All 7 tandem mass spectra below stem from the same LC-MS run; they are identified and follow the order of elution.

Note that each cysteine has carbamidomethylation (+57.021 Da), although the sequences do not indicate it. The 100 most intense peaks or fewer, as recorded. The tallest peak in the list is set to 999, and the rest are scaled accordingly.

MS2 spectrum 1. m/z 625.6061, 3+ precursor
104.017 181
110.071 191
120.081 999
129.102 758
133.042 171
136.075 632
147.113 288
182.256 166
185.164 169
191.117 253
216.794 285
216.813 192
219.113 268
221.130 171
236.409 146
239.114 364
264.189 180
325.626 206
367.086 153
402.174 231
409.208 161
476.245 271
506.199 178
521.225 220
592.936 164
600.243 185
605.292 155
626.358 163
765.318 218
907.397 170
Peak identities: 147.113 -> y1 +K | 476.245 -> y4 +SQN | 605.292 -> y5 +E | 765.318 -> y6 +C | 239.114 -> b2 +TH | 402.174 -> b3 +Y | 129.102 -> y1-H2O | 600.243 -> b5-H2O | 110.071 -> H immonium | 120.081 -> F immonium | 133.042 -> C(cam) immonium | 136.075 -> Y immonium
Rank 1: THYSEPFTFCESQNK
Match probability: 90%

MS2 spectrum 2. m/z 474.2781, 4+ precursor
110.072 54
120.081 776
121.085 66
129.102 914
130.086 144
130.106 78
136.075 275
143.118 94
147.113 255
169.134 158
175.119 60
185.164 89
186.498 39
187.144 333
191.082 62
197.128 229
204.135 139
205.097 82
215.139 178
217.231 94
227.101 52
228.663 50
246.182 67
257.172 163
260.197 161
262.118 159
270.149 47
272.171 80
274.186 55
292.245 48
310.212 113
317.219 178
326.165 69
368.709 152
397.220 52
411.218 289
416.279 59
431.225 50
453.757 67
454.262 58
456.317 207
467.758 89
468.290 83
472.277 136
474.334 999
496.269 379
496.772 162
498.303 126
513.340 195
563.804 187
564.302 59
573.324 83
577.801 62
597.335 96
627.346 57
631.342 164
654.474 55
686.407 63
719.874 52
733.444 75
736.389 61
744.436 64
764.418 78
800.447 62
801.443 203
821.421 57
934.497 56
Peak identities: 147.113 -> y1 +K | 204.135 -> y2 +G | 317.219 -> y3 +L | 416.279 -> y4 +V | 513.340 -> y5 +P | 257.172 -> y5^2 | 498.303 -> b4 | 627.346 -> b5 +E | 821.421 -> b7 +HG | 411.218 -> b7^2 | 934.497 -> b8 +I | 467.758 -> b8^2 | 496.269 -> b9^2 +G | 577.801 -> b10^2 +Y | 129.102 -> y1-H2O | 130.086 -> y1-NH3 | 472.277 -> y9-NH3^2 | 310.212 -> internal PVL | 110.072 -> H immonium | 136.075 -> Y immonium | 130.106 -> y1-H2O 13C | 496.772 -> b9^2 13C
Rank 1: ILRDEHGIGYVKPVLGK
Match probability: 99%

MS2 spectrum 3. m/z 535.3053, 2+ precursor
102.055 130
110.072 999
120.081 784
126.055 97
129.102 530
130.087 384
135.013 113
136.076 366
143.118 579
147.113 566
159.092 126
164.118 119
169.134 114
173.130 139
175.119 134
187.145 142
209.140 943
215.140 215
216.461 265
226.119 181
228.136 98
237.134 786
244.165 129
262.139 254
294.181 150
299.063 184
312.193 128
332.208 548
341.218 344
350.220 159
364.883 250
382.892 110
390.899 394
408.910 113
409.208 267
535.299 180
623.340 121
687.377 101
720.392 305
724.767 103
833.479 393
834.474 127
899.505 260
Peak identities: 147.113 -> y1 +K | 262.139 -> y2 +D | 409.208 -> y3 +F | 623.340 -> y5 +TI | 720.392 -> y6 +P | 833.479 -> y7 +L | 237.134 -> b2 +HV | 350.220 -> b3 +L | 129.102 -> y1-H2O | 130.087 -> y1-NH3 | 332.208 -> b3-H2O | 209.140 -> a2 | 187.145 -> internal TI-CO | 215.140 -> internal TI | 294.181 -> internal LPT-H2O | 312.193 -> internal LPT | 110.072 -> H immonium | 120.081 -> F immonium
Rank 1: HVLPTIFDK
Match probability: 99%

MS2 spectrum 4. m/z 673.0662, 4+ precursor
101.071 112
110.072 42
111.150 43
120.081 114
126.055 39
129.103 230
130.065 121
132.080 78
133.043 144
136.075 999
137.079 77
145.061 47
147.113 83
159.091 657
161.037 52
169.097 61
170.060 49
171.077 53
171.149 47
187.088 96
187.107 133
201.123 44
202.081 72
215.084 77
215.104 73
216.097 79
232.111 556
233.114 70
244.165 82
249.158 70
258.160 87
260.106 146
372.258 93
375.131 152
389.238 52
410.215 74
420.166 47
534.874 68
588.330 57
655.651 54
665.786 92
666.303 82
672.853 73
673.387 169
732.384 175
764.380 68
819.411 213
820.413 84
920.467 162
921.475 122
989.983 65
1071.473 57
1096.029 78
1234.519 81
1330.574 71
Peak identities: 147.113 -> y1 +K | 244.165 -> y2 +P | 372.258 -> y3 +K | 588.330 -> y5 +TD | 732.384 -> y7 +GS | 819.411 -> y8 +S | 410.215 -> y8^2 | 920.467 -> y9 +T | 260.106 -> b2 +CV | 375.131 -> b3 +D | 1330.574 -> b11 | 665.786 -> b11^2 | 129.103 -> y1-H2O | 133.043 -> a1 | 232.111 -> a2 | 145.061 -> internal SG | 187.107 -> internal VD-CO | 215.104 -> internal VD | 110.072 -> H immonium | 120.081 -> F immonium | 136.075 -> Y immonium | 137.079 -> Y immonium 13C | 233.114 -> a2 13C | 820.413 -> y8 13C | 921.475 -> y9 13C
Rank 1: CVDVESENHLFYLYTSGSTDKPK
Match probability: 90%

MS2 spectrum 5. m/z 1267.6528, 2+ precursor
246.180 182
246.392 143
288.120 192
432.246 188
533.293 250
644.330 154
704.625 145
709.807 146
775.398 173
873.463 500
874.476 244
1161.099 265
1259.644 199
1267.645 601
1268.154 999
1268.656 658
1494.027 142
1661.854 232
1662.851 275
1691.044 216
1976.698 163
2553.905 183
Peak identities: 246.180 -> y2 +VK | 432.246 -> y4 +GE | 533.293 -> y5 +T | 873.463 -> y9 | 1662.851 -> y16 | 775.398 -> b7 | 644.330 -> b12^2 | 1661.854 -> b15 +VFQ | 288.120 -> internal TGE
Rank 1: VDSGFIRPGMQVVFQPSGVTGEVK
Match probability: 90%

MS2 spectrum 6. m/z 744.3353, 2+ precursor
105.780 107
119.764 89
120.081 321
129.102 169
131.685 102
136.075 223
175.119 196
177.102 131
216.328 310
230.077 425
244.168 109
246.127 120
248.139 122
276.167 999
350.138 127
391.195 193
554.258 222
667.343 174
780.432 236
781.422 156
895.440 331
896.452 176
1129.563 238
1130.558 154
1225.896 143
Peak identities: 175.119 -> y1 +R | 276.167 -> y2 +T | 391.195 -> y3 +D | 554.258 -> y4 +Y | 667.343 -> y5 +I | 780.432 -> y6 +L | 895.440 -> y7 +D | 1129.563 -> y9 +SF | 230.077 -> b2 +DN | 350.138 -> internal SFD | 120.081 -> F immonium | 136.075 -> Y immonium | 1130.558 -> y9 13C
Rank 1: DNESFDLIYDTR
Match probability: 99%

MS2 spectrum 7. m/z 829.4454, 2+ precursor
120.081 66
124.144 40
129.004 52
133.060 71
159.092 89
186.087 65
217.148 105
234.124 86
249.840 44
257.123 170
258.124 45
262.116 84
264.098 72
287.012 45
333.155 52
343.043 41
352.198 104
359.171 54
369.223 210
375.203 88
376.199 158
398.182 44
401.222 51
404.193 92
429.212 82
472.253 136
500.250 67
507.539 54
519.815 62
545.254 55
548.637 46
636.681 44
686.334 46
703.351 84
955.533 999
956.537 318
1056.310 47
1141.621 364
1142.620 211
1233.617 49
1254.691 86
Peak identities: 369.223 -> y3 +PPR | 955.533 -> y8 | 1141.621 -> y9 +W | 1254.691 -> y10 +L | 257.123 -> b3 +AAN | 404.193 -> b4 +F | 703.351 -> b6 +LW | 352.198 -> y3-NH3 | 500.250 -> b5-NH3 | 686.334 -> b6-NH3 | 376.199 -> a4 | 186.087 -> internal AN | 234.124 -> internal NF-CO | 262.116 -> internal NF | 333.155 -> internal ANF | 375.203 -> internal NFL | 120.081 -> F immonium | 159.092 -> W immonium | 258.124 -> b3 13C | 956.537 -> y8 13C | 1142.620 -> y9 13C
Rank 1: AANFLWPFTLQPPR
Match probability: 90%

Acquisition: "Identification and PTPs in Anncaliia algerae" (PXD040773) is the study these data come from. The material is from Anncaliia algerae. The sample: material: purified polar tubes from germinated spores; extract: total extract: 2.5% SDS with 100 mM DTT. Digestion was done with trypsin. For these measurements the instrument was Q Exactive HF and fragmentation was done by HCD.